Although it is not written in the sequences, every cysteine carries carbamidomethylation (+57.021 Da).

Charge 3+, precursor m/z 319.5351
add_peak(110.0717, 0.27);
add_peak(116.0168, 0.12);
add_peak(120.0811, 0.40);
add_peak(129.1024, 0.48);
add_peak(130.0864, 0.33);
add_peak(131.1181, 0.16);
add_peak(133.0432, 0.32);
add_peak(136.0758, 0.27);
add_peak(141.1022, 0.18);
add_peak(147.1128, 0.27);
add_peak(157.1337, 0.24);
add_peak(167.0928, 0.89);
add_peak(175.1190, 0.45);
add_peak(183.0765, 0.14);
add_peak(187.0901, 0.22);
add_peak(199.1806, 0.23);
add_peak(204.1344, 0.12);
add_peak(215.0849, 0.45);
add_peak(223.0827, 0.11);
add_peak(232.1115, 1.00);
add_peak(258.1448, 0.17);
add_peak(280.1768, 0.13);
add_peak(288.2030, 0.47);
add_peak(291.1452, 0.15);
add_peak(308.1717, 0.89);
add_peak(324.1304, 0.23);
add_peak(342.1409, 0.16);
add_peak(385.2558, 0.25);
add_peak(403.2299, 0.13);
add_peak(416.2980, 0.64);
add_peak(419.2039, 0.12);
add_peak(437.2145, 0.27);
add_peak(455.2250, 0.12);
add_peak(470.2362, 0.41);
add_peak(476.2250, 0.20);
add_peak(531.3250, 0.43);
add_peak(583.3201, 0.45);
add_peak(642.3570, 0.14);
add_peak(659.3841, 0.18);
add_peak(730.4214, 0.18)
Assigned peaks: 147.1128 [y1 +K], 416.2980 [y3 +IR], 531.3250 [y4 +D], 659.3841 [y5 +Q], 730.4214 [y6 +A], 129.1024 [y1-H2O], 130.0864 [y1-NH3], 642.3570 [y5-NH3], 199.1806 [a2]
Candidate sequences:
1. LLAQDIRK | confident
Modified residues: none | Chemical formula: C42H77N13O12 | Explained intensity: 23% | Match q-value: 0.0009 | Species: Mus musculus

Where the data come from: Material from Mus musculus was analysed. Sample details: strain: C57BL/6J; material: isolated lung alveolar type 2 cells; genotype: Sftpc I73T knock-in with Emc3 deletion in AT2 cells (I73T/CreERT;Emc3 flox/flox). The protein sample was treated with trypsin for digestion. Fragment spectra were generated by HCD and measured on Q Exactive HF.